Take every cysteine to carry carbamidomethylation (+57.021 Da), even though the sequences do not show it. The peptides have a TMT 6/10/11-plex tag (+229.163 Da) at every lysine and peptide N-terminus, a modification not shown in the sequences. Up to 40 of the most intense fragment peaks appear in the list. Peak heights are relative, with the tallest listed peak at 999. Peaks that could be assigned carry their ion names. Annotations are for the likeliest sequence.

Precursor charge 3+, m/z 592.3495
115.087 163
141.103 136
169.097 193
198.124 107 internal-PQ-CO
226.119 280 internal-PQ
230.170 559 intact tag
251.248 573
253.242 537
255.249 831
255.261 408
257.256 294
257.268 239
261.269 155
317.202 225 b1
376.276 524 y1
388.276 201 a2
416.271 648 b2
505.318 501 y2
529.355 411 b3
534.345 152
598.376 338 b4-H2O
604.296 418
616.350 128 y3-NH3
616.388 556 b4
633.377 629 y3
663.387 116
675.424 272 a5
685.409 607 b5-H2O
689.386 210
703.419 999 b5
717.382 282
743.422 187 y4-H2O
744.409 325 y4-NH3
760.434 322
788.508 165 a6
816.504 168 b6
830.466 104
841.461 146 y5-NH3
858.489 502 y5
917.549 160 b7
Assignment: SVISSITPQQEK
Posterior probability: 99%
PTMs: only the fixed ones
Molecular formula: C72[13C]8H137N17[15N]2O25
Precursor error: +1.4 ppm
Share of listed intensity explained: 63%
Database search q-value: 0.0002
Source protein: ATP synthase subunit b (A0A3Q2CIH7)
Residues: 218-229

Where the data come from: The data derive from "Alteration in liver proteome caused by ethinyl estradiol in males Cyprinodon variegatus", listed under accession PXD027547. The biological material was derived from Cyprinodon variegatus. Peptides were generated by digestion with trypsin. Source instrument: LTQ Orbitrap Elite.